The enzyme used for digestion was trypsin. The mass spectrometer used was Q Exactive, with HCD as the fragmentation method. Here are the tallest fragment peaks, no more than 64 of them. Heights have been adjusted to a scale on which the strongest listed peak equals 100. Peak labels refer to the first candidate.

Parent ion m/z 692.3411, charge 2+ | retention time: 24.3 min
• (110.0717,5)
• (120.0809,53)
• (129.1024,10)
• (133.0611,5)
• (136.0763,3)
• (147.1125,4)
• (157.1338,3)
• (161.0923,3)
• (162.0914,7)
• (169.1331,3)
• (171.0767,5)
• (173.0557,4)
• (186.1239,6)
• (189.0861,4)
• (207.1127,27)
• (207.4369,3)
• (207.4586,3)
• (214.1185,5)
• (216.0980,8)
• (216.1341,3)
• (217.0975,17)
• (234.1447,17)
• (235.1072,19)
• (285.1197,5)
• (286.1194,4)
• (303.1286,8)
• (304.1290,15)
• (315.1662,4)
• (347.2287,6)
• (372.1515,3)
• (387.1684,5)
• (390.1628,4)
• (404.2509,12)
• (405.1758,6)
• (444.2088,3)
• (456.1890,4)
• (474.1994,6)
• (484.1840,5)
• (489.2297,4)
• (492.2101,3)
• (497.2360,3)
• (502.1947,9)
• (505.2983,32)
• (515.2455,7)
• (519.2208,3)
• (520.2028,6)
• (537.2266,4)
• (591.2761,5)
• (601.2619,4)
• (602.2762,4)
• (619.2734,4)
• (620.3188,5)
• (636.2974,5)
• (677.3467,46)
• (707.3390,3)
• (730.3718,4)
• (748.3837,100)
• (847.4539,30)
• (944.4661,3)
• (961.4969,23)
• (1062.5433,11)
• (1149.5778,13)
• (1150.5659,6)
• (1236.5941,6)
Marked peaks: {"147.1125": "y1", "234.1447": "y2", "347.2287": "y3", "404.2509": "y4", "505.2983": "y5", "620.3188": "y6", "677.3467": "y7", "748.3837": "y8", "847.4539": "y9", "961.4969": "y10", "1062.5433": "y11", "1149.5778": "y12", "1236.5941": "y13", "235.1072": "b2", "537.2266": "b5", "636.2974": "b6", "707.3390": "b7", "129.1024": "y1-H2O", "216.1341": "y2-H2O", "730.3718": "y8-H2O", "944.4661": "y10-NH3", "217.0975": "b2-H2O", "304.1290": "b3-H2O", "405.1758": "b4-H2O", "519.2208": "b5-H2O", "520.2028": "b5-NH3", "619.2734": "b6-NH3", "207.1127": "a2", "161.0923": "internal ST-CO", "171.0767": "internal ST-H2O", "173.0557": "internal GD", "186.1239": "internal NV-CO", "189.0861": "internal ST", "214.1185": "internal NV", "216.0980": "internal TN", "285.1197": "internal STN-H2O", "303.1286": "internal STN", "315.1662": "internal TNV", "390.1628": "internal SSTN", "120.0809": "F immonium"}
Top hit: FSSTNVAGDTGLSK (prob. 99%)
PTMs: none; Monoisotopic mass: 1382.6678 Da; Precursor error: -0.1 ppm; Share of listed intensity explained: 83%; Backbone bonds with an ion: 13 of 13; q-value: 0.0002; Precursor neutral mass: 1382.668 Da